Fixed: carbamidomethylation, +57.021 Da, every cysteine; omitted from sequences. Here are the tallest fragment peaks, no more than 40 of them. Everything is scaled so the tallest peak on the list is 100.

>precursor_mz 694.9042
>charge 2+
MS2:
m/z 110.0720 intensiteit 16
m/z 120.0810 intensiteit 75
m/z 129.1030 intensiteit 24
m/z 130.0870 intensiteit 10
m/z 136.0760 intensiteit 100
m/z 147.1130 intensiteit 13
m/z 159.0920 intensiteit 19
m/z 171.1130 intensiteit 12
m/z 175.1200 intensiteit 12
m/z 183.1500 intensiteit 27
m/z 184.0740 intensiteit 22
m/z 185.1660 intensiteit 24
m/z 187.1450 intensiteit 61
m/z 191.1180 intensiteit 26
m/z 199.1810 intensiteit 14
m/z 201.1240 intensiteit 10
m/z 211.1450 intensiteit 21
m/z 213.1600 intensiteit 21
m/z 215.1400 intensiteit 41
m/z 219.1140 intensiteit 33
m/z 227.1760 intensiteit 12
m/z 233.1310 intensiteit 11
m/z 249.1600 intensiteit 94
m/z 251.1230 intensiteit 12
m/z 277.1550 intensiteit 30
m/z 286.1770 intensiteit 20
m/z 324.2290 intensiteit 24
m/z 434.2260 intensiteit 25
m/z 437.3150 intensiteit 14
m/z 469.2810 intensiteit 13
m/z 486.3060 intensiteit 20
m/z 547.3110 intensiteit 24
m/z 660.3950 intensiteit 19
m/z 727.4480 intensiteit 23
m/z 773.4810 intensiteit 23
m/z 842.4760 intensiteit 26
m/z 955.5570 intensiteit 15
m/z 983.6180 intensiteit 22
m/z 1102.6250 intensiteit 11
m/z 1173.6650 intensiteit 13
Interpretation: no confident match
Precursor neutral mass: 1387.794 Da

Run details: The sample was sourced from Neurospora crassa. Sample conditions: strain: FGSC 2489; genotype: wild type; medium: Vogel's salts, pre-grown on 2% sucrose; treatment: cellobiose; dose: 0.5%; time: 2 minute. Enzyme: trypsin. Which instrument? Q Exactive.